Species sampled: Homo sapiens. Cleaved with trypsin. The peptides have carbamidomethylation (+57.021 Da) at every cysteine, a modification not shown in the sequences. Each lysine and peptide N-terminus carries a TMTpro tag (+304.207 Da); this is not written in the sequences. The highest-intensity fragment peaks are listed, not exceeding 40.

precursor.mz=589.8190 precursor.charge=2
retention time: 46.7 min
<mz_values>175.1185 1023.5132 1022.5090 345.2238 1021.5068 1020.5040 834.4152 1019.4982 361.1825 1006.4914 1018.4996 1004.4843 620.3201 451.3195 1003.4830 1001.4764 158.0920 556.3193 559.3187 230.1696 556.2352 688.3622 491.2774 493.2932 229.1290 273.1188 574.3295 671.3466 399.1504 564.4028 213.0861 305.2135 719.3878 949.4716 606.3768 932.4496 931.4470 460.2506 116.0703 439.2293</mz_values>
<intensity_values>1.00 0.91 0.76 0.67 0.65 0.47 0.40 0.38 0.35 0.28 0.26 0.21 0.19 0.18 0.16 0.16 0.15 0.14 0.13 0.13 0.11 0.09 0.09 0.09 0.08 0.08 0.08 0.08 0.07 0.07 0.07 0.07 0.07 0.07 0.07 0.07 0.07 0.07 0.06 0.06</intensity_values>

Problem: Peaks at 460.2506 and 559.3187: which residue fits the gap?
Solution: It works out to 99.0681, which fits valine (V) (residue mass 99.0684).

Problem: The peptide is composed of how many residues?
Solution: The peptide is 8 residues long.

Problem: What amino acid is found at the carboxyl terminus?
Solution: R (arginine).

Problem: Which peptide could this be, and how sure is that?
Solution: GEEVDVAR
P(correct): 0.99
Runners-up: none

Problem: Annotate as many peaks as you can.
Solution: y1-NH3+ = 158.0920, y1+ = 175.1185, y2-NH3+ = 229.1290, intact tag = 305.2135, y3+ = 345.2238, y4+ = 460.2506, b2+ = 491.2774, y5+ = 559.3187, b3+ = 620.3201, y6+ = 688.3622, b4+ = 719.3878, b5+ = 834.4152

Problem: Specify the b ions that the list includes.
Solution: b2, b3, b4 and b5.

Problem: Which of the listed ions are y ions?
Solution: y1, y3, y4, y5 and y6.